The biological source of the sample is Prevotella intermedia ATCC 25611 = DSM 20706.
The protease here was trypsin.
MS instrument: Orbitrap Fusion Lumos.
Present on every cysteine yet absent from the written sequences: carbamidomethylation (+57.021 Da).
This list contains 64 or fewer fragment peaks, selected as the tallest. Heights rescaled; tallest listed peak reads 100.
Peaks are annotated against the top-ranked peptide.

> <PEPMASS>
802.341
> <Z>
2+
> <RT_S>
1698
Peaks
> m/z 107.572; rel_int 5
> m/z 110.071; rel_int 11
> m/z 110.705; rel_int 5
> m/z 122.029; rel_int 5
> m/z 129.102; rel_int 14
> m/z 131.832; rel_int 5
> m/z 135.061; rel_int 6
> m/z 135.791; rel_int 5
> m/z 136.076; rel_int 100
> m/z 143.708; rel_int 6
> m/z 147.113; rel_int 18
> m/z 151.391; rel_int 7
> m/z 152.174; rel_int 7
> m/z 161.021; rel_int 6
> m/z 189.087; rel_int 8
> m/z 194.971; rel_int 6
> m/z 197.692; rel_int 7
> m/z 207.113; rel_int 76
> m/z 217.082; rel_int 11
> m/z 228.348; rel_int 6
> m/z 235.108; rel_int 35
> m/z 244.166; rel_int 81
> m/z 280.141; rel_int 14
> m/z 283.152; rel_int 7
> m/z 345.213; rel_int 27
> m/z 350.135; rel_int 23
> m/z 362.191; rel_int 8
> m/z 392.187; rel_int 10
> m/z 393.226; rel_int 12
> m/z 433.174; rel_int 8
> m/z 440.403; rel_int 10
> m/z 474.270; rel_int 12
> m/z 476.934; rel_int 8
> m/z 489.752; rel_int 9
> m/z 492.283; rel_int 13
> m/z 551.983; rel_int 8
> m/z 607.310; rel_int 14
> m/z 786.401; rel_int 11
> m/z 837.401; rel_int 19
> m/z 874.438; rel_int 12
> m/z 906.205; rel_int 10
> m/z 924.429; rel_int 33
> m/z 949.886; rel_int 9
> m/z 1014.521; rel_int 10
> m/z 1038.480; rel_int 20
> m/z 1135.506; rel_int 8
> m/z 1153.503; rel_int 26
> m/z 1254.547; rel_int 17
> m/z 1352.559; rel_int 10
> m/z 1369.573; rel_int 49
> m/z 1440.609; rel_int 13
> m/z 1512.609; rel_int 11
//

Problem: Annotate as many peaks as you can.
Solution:
y1 +K	147.113
y2 +P	244.166
y3 +T	345.213
y4 +F	492.283
y5 +D	607.310
y7 +TE	837.401
y8 +S	924.429
y9 +N	1038.480
y10 +N[Deamidated]	1153.503
y11 +T	1254.547
y12 +D	1369.573
y13 +A	1440.609
b2 +YA	235.108
b3 +D	350.135
y1-H2O	129.102
y4-H2O	474.270
y12-NH3	1352.559
b4-H2O	433.174
a2	207.113
int. ST	189.087
int. DT	217.082
Imm-Y	136.076

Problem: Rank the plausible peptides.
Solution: YADTN[Deamidated]NSTEDFTPK
Assignment confidence: 95%